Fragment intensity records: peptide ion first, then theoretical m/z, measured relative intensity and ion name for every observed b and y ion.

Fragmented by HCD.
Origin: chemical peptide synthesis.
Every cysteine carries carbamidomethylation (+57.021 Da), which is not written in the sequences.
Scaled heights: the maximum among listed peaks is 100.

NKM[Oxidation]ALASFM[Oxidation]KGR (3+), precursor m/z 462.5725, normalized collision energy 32
[175.119,18%] [y1]
[180.621,4%] [y3(2+)]
[195.594,2%] [b3(2+)]
[231.112,7%] [b4(2+)]
[232.140,57%] [y2]
[243.145,44%] [b2]
[254.139,23%] [y4(2+)]
[287.655,8%] [b5(2+)]
[323.173,4%] [b6(2+)]
[327.673,35%] [y5(2+)]
[360.235,100%] [y3]
[366.689,2%] [b7(2+)]
[371.189,52%] [y6(2+)]
[390.181,15%] [b3]
[406.708,49%] [y7(2+)]
[461.218,62%] [b4]
[463.250,51%] [y8(2+)]
[498.768,62%] [y9(2+)]
[507.271,83%] [y4]
[572.286,43%] [y10(2+)]
[574.302,26%] [b5]
[636.334,12%] [y11(2+)]
[645.339,19%] [b6]
[654.339,46%] [y5]
[732.371,14%] [b7]
[741.371,74%] [y6]
[812.408,82%] [y7]
[879.439,4%] [b8]
[925.492,18%] [y8]
[996.530,9%] [y9]

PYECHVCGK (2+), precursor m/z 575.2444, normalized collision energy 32
[147.113,23%] [y1]
[204.134,39%] [y2]
[261.123,45%] [b2]
[364.165,80%] [y3]
[390.166,23%] [b3]
[463.233,25%] [y4]
[526.718,59%] [y8(2+)]
[600.292,20%] [y5]
[687.255,30%] [b5]
[760.323,53%] [y6]
[786.324,19%] [b6]
[889.365,100%] [y7]
[946.355,6%] [b7]
[1052.429,97%] [y8]

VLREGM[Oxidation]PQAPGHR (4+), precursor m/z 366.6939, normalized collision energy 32
[156.593,5%] [y2(2+)]
[175.119,27%] [y1]
[185.103,1%] [y3(2+)]
[213.160,1%] [b2]
[233.630,25%] [y4(2+)]
[254.805,3%] [y7(3+)]
[269.148,1%] [y5(2+)]
[278.166,1%] [b5(2+)]
[312.178,12%] [y2]
[333.178,1%] [y6(2+)]
[351.684,3%] [b6(2+)]
[369.199,32%] [y3]
[369.261,2%] [b3]
[381.704,6%] [y7(2+)]
[400.210,2%] [b7(2+)]
[466.252,100%] [y4]
[498.303,1%] [b4]
[537.289,44%] [y5]
[555.325,21%] [b5]
[665.348,14%] [y6]
[702.360,21%] [b6]
[762.401,4%] [y7]

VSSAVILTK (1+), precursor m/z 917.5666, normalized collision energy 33
[147.113,15%] [y1]
[248.160,36%] [y2]
[345.177,100%] [b4]
[361.245,43%] [y3]
[444.245,78%] [b5]
[474.329,60%] [y4]
[557.329,50%] [b6]
[573.397,10%] [y5]
[731.466,12%] [y7]

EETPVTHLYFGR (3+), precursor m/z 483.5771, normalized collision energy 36
[175.119,14%] [y1]
[232.140,10%] [y2]
[259.092,13%] [b2]
[271.640,1%] [y4(2+)]
[328.182,1%] [y5(2+)]
[379.209,40%] [y3]
[396.711,50%] [y6(2+)]
[447.235,44%] [y7(2+)]
[496.769,19%] [y8(2+)]
[542.272,100%] [y4]
[545.296,35%] [y9(2+)]
[595.819,5%] [y10(2+)]
[655.356,94%] [y5]
[792.415,43%] [y6]
[893.463,55%] [y7]
[992.531,16%] [y8]
[1089.584,2%] [y9]

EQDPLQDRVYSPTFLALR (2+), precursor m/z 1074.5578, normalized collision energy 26
[175.119,3%] [y1]
[661.883,9%] [y11(2+)]
[817.493,1%] [y7]
[888.494,100%] [y15(2+)]
[895.441,1%] [b15(2+)]
[904.525,1%] [y8]
[930.960,1%] [b16(2+)]
[946.007,1%] [y16(2+)]
[1010.037,5%] [y17(2+)]
[1067.588,2%] [y9]
[1081.527,1%] [b9]
[1166.657,1%] [y10]
[1244.591,1%] [b10]
[1322.758,1%] [y11]
[1973.997,1%] [b17]

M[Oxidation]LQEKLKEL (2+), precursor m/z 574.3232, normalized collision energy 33
[132.102,28%] [y1]
[261.127,54%] [b2]
[389.185,50%] [b3]
[389.239,55%] [y3]
[444.255,24%] [b7(2+)]
[444.263,24%] [y7(2+)]
[500.806,15%] [y8(2+)]
[502.324,23%] [y4]
[508.776,98%] [b8(2+)]
[630.419,41%] [y5]
[646.323,18%] [b5]
[887.502,100%] [b7]
[887.520,100%] [y7]
[1000.604,23%] [y8]
[1016.544,7%] [b8]

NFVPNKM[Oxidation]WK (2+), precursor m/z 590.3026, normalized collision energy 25
[147.113,2%] [y1]
[262.119,54%] [b2]
[333.192,4%] [y2]
[361.187,47%] [b3]
[410.213,12%] [y6(2+)]
[458.240,1%] [b4]
[459.747,20%] [y7(2+)]
[480.228,2%] [y3]
[517.250,1%] [b8(2+)]
[533.281,4%] [y8(2+)]
[572.283,1%] [b5]
[608.323,1%] [y4]
[700.378,1%] [b6]
[722.365,2%] [y5]
[819.418,100%] [y6]
[847.413,1%] [b7]
[918.487,15%] [y7]
[1033.492,1%] [b8]
[1065.555,1%] [y8]

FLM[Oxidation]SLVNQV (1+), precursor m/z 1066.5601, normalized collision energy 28
[246.145,12%] [y2]
[261.160,11%] [b2]
[360.188,23%] [y3]
[408.195,75%] [b3]
[459.256,11%] [y4]
[495.227,74%] [b4]
[572.340,7%] [y5]
[608.311,100%] [b5]
[707.380,86%] [b6]
[806.408,7%] [y7]
[821.423,18%] [b7]
[949.481,42%] [b8]